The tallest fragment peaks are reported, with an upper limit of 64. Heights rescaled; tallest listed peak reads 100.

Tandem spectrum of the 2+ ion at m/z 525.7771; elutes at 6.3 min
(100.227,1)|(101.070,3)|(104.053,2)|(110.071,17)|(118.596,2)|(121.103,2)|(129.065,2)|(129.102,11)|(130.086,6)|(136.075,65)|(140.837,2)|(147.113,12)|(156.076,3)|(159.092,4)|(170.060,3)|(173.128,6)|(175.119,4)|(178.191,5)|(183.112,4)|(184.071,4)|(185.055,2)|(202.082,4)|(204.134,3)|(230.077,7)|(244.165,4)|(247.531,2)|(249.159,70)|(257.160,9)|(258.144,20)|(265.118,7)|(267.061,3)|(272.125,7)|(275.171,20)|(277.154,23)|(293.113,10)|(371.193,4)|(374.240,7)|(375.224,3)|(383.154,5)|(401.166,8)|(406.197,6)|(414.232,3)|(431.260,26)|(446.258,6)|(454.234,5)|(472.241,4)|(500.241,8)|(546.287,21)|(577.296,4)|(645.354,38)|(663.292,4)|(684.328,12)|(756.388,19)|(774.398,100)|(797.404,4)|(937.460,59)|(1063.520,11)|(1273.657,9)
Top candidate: IYEVDGVQK
Confidence: 99%
Mods: none
Monoisotopic mass: 1049.5393 Da
Precursor mass error: +0.3 ppm
Neutral mass: 1049.540 Da
What each peak is:
  101.070 Imm-Q
  129.102 y(1)-18
  130.086 y(1)-17
  136.075 Imm-Y
  147.113 y(1)
  249.159 a(2)
  257.160 y(2)-18
  258.144 y(2)-17
  265.118 internal YE-28
  272.125 internal VDG
  275.171 y(2)
  277.154 b(2)
  293.113 internal YE
  371.193 internal VDGV
  374.240 y(3)
  401.166 internal EVDG
  406.197 b(3)
  414.232 y(4)-17
  431.260 y(4)
  546.287 y(5)
  645.354 y(6)
  756.388 y(7)-18
  774.398 y(7)
  937.460 y(8)

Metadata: The peptides result from digestion with trypsin. Spectra were acquired on Orbitrap Fusion Lumos.